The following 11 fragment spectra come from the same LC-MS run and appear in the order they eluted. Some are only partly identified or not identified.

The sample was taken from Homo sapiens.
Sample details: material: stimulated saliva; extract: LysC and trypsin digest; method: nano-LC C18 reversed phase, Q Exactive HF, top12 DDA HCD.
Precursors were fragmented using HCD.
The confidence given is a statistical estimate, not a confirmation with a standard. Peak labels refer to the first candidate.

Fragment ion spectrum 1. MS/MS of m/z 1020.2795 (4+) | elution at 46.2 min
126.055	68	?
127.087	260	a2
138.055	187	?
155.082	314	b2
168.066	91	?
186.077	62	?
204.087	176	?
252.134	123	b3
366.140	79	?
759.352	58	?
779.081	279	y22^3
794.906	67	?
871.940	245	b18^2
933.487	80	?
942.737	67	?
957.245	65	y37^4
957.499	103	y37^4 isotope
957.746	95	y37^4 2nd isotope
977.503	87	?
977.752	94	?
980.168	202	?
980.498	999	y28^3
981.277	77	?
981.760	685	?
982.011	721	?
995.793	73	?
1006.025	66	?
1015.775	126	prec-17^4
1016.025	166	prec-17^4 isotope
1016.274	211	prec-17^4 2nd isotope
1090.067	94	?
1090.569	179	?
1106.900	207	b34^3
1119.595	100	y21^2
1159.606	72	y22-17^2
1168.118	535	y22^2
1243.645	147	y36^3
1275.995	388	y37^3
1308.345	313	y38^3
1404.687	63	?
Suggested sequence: GPPPPQGKPQGPPQQGGHPPPPQGRPQGPPQQGGHPRPPR as its M+1 isotope [60%]
Precursor neutral mass: 4077.089 Da (M+1 peak)

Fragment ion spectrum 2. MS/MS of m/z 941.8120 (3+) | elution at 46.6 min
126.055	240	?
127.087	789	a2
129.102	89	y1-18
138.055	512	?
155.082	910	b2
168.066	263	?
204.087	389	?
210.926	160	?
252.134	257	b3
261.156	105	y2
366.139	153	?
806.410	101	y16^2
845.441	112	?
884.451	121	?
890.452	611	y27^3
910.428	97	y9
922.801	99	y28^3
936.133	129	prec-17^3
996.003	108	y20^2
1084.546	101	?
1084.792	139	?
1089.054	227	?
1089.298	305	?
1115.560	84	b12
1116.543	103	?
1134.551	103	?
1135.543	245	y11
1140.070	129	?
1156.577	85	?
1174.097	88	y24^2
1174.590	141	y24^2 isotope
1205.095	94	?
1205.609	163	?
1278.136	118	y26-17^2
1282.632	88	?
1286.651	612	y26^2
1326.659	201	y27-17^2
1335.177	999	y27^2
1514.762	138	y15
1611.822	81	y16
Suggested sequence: GPPPQGGNKPQGPPPPGKPQGPPPQ[Deamidated]GDNK [75%] / GPPPQGGNKPQGPPPPGKPQGPPPQGDN[Deamidated]K [10%] / GPPPQGGNKPQGPPPPGKPQ[Deamidated]GPPPQGDNK [5%]
From protein: Basic salivary proline-rich protein 2 (PRB2, P02812)
Precursor neutral mass: 2822.414 Da

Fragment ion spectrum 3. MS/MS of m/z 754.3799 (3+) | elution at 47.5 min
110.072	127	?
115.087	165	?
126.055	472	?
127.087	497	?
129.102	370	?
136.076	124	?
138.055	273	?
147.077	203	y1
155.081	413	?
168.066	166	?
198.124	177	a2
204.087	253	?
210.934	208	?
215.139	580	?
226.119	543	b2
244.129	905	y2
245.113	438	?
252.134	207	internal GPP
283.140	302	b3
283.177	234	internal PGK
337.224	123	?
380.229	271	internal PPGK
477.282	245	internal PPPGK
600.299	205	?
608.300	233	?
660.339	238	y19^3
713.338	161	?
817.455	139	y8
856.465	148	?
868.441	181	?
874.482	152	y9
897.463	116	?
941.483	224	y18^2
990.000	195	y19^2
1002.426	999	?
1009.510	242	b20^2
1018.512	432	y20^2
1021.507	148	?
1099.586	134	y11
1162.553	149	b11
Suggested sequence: PQGPPQQEGN[Deamidated]KPQGPPPPGKPQ [35%] / PQGPPQQ[Deamidated]EGNKPQGPPPPGKPQ [25%] / PQGPPQ[Deamidated]QEGNKPQGPPPPGKPQ [25%]
From protein: Basic salivary proline-rich protein 4 (PRB4, P10163)
Precursor neutral mass: 2260.118 Da

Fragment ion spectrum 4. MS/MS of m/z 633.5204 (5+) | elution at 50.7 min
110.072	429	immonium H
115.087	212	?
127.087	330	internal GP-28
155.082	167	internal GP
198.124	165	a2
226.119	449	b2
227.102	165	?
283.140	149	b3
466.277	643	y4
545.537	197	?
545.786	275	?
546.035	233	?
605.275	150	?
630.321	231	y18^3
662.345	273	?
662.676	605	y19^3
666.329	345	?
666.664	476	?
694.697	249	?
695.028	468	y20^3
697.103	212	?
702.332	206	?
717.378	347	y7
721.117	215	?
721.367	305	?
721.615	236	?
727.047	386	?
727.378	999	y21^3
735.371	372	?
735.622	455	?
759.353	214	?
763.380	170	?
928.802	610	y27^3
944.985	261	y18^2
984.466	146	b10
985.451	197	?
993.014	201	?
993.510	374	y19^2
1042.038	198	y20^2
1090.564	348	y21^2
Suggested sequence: PQGPPQQGGHPPPPQGRPQGPPQQ[Deamidated]GGHPRPP [25%] / PQGPPQQGGHPPPPQGRPQGPPQ[Deamidated]QGGHPRPP [25%] / PQGPPQQGGHPPPPQ[Deamidated]GRPQGPPQQGGHPRPP [20%] / PQGPPQQGGHPPPPQGRPQ[Deamidated]GPPQQGGHPRPP [20%]
From protein: Salivary acidic proline-rich phosphoprotein 1/2 (PRH1, P02810)
Precursor neutral mass: 3162.566 Da

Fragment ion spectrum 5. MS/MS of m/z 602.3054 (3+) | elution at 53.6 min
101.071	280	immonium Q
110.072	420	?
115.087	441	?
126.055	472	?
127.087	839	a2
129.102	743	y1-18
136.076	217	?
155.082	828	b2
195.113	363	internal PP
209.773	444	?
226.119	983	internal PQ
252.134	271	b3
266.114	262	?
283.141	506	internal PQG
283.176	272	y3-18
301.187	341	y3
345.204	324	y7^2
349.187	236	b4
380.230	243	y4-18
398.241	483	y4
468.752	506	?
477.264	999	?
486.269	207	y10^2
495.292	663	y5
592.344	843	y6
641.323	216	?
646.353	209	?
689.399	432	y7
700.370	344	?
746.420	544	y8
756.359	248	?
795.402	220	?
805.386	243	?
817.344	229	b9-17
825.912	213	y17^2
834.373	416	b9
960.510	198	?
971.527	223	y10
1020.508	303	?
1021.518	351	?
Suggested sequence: GPPPQGGNQ[Deamidated]PQGPPPPPGK [45%] / GPPPQGGN[Deamidated]QPQGPPPPPGK [30%] / GPPPQ[Deamidated]GGNQPQGPPPPPGK [25%]
Precursor neutral mass: 1803.894 Da

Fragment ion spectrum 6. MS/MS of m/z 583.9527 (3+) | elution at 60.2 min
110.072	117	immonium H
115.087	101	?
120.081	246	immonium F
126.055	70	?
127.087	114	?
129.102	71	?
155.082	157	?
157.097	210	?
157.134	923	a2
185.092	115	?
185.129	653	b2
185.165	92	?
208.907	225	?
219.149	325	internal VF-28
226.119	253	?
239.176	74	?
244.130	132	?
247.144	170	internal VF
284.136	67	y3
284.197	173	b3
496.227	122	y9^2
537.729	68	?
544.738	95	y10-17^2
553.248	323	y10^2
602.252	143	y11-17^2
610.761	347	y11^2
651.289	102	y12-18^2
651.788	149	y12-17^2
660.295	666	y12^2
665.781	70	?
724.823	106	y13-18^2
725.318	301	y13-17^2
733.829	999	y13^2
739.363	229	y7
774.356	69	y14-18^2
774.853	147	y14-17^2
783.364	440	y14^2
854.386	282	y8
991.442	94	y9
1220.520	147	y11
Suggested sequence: ALVFVDNHDNQRGHGA [99%]
Precursor neutral mass: 1748.836 Da

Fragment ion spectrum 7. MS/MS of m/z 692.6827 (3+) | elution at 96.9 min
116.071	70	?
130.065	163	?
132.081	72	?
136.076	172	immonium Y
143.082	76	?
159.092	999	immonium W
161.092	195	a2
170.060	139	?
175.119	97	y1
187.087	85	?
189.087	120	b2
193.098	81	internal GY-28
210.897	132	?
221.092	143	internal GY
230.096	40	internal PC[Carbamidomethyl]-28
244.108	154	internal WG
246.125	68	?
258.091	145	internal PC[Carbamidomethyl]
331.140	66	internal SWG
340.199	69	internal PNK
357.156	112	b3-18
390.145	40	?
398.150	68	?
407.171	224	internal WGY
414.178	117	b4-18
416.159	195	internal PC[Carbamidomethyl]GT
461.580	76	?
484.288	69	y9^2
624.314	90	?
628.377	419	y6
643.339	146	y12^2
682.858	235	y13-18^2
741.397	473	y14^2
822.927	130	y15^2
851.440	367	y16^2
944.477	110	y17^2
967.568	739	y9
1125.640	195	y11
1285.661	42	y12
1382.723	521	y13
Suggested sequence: TSWGYVPC[Carbamidomethyl]GTPNKPSVAVR [99%]
From protein: Kallikrein-1 (KLK1, P06870)
Precursor neutral mass: 2075.026 Da

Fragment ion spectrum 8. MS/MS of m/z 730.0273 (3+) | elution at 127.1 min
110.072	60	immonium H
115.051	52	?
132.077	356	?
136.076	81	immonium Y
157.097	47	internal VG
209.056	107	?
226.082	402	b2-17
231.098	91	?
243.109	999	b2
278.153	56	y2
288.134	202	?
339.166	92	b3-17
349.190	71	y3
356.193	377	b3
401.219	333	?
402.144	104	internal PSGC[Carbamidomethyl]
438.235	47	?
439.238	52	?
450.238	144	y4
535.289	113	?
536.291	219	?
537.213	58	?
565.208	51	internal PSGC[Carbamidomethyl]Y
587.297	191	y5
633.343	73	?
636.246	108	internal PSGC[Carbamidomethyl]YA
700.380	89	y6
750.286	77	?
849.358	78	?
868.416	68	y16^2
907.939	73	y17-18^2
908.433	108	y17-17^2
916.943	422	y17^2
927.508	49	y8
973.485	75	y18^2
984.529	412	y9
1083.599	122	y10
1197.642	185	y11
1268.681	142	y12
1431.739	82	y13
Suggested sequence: NQLPSGC[Carbamidomethyl]YANVGNLLHTAMK [99%]
From protein: Alpha-2-macroglobulin-like protein 1 (A2ML1, A8K2U0)
Precursor neutral mass: 2187.060 Da

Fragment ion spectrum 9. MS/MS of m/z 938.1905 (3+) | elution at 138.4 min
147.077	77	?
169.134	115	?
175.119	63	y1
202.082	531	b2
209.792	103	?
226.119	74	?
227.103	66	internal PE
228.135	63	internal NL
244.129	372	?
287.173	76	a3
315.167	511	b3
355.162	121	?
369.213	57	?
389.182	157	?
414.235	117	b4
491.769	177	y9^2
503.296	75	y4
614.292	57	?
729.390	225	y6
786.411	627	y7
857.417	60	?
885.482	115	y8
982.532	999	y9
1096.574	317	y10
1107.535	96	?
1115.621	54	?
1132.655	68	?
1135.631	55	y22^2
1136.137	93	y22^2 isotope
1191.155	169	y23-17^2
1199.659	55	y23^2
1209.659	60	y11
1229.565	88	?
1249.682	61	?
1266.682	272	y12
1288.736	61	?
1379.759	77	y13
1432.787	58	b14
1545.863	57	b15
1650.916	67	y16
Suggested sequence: SNLVQGVNVHLGTLIGLNPVGPESQIR as its M+1 isotope [90%]
From protein: BPI fold-containing family B member 2 (BPIFB2, Q8N4F0)
Precursor neutral mass: 2811.550 Da (M+1 peak)

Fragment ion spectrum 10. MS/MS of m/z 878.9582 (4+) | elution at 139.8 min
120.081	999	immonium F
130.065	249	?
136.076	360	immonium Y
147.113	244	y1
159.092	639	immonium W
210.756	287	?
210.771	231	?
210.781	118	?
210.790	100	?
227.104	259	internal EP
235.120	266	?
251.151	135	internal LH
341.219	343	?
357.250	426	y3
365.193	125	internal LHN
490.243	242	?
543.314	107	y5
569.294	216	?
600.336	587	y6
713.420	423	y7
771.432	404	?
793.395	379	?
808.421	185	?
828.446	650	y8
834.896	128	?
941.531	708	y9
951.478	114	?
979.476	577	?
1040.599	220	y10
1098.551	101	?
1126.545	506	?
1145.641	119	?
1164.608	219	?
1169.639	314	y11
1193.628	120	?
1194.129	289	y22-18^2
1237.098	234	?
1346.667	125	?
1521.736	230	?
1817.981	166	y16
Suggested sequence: KLHNLN[Deamidated]SNWFPAGSKPFIYQEVIDLGGEPIK [35%] / KLHN[Deamidated]LNSNWFPAGSKPFIYQEVIDLGGEPIK [30%] / KLHNLNSN[Deamidated]WFPAGSKPFIYQEVIDLGGEPIK [20%]
Precursor neutral mass: 3511.804 Da

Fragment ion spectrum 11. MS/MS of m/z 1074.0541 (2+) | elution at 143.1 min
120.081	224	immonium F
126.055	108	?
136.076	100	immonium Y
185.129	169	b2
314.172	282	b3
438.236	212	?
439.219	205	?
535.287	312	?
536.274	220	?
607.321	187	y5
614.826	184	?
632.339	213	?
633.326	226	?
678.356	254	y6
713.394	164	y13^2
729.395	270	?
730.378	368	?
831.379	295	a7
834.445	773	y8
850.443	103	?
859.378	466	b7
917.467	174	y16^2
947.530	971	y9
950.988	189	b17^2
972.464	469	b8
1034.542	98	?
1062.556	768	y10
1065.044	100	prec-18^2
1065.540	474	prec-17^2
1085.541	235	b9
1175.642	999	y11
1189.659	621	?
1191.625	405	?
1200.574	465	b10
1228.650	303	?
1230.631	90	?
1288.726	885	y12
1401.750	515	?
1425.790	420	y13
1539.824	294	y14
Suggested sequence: IAEYMNHLIDIGVAGFRLD [50%] / IAEYMNHLIDIGVAGFRID [50%]
Precursor neutral mass: 2146.094 Da